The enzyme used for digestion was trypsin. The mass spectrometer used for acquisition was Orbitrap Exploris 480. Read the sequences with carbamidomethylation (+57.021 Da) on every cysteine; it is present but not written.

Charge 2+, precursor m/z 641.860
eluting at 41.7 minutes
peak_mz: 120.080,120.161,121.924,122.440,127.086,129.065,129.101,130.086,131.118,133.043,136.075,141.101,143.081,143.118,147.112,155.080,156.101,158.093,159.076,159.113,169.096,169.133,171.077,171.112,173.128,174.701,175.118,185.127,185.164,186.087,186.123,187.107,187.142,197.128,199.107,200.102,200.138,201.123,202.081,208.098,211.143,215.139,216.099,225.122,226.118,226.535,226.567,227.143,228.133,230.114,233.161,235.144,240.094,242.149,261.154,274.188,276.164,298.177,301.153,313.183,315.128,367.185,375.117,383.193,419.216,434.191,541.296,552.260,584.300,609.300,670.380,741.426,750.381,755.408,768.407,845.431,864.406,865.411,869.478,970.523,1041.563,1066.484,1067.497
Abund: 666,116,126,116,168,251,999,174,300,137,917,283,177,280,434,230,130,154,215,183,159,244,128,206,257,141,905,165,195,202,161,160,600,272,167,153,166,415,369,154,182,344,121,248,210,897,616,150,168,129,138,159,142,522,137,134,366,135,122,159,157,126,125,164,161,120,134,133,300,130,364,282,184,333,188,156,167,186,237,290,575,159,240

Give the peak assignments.
175.118: y1, 274.188: y2, 670.380: y6, 741.426: y7, 869.478: y8, 970.523: y9, 1041.563: y10, 242.149: b2, 313.183: b3, 158.093: y1-NH3, 225.122: b2-NH3

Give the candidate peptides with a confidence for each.
LQATQAPDLAVR (firm)